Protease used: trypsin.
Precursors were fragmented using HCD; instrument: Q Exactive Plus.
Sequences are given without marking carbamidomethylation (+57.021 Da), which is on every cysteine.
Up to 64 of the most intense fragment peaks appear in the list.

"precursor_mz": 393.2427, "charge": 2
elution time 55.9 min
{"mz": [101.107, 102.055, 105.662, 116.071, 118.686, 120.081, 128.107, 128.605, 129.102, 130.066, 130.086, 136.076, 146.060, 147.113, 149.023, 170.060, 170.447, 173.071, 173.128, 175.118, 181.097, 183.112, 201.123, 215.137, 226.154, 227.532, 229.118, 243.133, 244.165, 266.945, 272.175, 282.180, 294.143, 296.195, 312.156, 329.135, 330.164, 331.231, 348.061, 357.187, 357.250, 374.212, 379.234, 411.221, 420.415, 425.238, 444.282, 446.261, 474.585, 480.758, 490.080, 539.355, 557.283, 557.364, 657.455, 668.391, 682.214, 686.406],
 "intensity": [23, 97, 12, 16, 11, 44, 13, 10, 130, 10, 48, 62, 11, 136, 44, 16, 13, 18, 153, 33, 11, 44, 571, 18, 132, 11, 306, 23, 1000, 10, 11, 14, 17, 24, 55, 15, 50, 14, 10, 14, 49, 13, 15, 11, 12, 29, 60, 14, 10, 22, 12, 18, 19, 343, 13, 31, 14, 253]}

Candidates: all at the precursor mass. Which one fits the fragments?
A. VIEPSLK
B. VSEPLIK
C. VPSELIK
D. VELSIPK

Answer: D, VELSIPK. Series b and y, matched ions: 3 for A, 2 for B, 2 for C and 7 for D.

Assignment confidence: confident, 99%
Peak assignments: {"y1": 147.11, "y2": 244.17, "y3": 357.25, "y4": 444.28, "y5": 557.36, "y6": 686.41, "b2": 229.12, "y1-H2O": 129.10, "y1-NH3": 130.09, "y2-H2O": 226.15, "y5-H2O": 539.36, "y6-H2O": 668.39, "b4-H2O": 411.22, "a2": 201.12, "internal EL-CO": 215.14, "internal EL": 243.13, "internal ELS-H2O": 312.16, "internal ELS": 330.16, "K immonium": 101.11, "E immonium": 102.06}